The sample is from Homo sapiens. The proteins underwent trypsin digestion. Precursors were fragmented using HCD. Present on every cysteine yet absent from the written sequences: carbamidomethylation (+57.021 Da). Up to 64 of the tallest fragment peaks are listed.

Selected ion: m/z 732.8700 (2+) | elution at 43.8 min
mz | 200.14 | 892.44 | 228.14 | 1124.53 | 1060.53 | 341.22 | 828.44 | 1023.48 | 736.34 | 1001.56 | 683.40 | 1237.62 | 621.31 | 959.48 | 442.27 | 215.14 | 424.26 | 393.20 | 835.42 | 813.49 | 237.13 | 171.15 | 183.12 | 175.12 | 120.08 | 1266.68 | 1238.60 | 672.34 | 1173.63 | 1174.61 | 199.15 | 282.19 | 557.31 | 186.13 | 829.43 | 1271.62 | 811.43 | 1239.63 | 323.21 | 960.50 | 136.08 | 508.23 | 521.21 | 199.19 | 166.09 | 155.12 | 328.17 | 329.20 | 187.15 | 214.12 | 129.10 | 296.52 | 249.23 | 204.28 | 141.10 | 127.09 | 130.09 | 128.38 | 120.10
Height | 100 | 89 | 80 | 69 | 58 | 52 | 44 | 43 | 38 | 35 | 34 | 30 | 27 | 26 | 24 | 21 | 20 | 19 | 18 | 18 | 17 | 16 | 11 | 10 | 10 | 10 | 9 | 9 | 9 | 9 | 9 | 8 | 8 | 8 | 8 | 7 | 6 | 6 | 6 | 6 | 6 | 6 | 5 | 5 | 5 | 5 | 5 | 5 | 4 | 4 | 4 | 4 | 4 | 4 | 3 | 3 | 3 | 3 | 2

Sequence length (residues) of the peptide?
Peptide length = 13 residues.

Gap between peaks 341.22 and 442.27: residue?
They sit 101.05 apart, and that matches threonine (T) (residue mass 101.05).

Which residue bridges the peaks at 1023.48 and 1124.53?
The gap equals 101.05 and corresponds to threonine (T), which has a residue mass of 101.05.

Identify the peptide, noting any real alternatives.
NLLTMGVDIDM[Oxidation]AR - firm, 99%

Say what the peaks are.
175.12 y1
187.15 internal LT-CO
200.14 a2
215.14 internal LT
228.14 b2
323.21 b3-H2O
329.20 y3-CH4SO
341.22 b3
393.20 y3
424.26 b4-H2O
442.27 b4
508.23 y4
557.31 y5-CH4SO
621.31 y5
672.34 y6-CH4SO
736.34 y6
835.42 y7
892.44 y8
959.48 y9-CH4SO
1023.48 y9
1060.53 y10-CH4SO
1124.53 y10
1237.62 y11

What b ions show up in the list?
b2, b3 and b4.

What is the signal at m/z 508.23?
The ion y4 gives the peak at m/z 508.23; it corresponds to the last 4 residues (DMAR), charge 1+.

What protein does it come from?
Transcription termination factor 1, mitochondrial (MTERF1, Q99551), residues 78 to 90.